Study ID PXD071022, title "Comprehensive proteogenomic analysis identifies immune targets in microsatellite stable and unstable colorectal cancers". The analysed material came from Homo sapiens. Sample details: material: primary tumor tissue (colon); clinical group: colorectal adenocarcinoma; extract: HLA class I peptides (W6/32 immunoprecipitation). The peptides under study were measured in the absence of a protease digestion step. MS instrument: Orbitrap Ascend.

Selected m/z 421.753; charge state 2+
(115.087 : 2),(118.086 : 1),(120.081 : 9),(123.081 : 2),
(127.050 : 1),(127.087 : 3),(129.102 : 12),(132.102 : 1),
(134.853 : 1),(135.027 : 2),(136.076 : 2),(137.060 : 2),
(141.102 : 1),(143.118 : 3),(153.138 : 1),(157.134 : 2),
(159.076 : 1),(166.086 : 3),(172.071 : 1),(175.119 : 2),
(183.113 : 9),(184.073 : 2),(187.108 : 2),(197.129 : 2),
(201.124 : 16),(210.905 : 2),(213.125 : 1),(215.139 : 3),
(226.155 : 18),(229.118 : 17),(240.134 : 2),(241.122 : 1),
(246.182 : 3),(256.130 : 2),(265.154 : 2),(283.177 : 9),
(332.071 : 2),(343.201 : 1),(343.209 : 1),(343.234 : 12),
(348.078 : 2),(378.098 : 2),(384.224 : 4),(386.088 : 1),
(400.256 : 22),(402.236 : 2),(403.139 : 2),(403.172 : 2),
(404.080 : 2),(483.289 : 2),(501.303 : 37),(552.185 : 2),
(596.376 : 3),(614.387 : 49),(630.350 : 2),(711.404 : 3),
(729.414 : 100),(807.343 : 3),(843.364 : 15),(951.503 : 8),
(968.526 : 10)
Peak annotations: 118.086: y1 | 246.182: y2 | 343.234: y3 | 400.256: y4 | 501.303: y5 | 614.387: y6 | 729.414: y7 | 229.118: b2 | 483.289: y5-H2O | 596.376: y6-H2O | 711.404: y7-H2O | 201.124: a2 | 159.076: internal-TG | 197.129: internal-IT-H2O | 215.139: internal-IT | 226.155: internal-PK | 256.130: internal-TGP | 283.177: internal-GPK | 384.224: internal-TGPK
Proposed peptide: IDITGPKV, 99%
Mods: none
Elemental formula: C38H67N9O12
Bond coverage: 7 of 7
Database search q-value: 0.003
Protein match: Neuroblast differentiation-associated protein AHNAK (AHNAK, Q09666)
Position in protein: 3378-3385
Species: Homo sapiens
Stretches of unproven order: none